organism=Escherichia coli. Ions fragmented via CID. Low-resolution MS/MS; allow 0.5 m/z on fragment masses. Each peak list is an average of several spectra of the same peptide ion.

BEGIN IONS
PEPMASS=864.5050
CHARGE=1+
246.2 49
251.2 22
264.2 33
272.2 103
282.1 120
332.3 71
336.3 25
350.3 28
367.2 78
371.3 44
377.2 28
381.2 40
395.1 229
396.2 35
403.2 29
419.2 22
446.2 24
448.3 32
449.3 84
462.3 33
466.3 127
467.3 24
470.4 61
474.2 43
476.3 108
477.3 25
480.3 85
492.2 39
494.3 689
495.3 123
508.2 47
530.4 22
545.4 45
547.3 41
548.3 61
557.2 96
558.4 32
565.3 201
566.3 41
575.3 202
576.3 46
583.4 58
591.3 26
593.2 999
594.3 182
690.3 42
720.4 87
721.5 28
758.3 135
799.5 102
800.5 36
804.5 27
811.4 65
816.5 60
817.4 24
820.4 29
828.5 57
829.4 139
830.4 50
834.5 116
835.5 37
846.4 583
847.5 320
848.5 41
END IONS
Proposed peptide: GSHIVVPR (prob. 99%)
Modifications: none | Chemical formula: C38H65N13O10 | Protein: Aerobic glycerol-3-phosphate dehydrogenase (glpD, P13035) | Position in protein: 231-238
Peak identities: y2 at 272.2 | y6 at 720.4 | b3 at 282.1 | b4 at 395.1 | b5 at 494.3 | b6 at 593.2 | b5-18 at 476.3 | b6-18 at 575.3 | a5 at 466.3 | a6 at 565.3 | p-18 at 846.4 | b4+i at 396.2 | b5-18+i at 477.3 | b5+i at 495.3 | b6-18+i at 576.3 | b6+i at 594.3 | y6+i at 721.5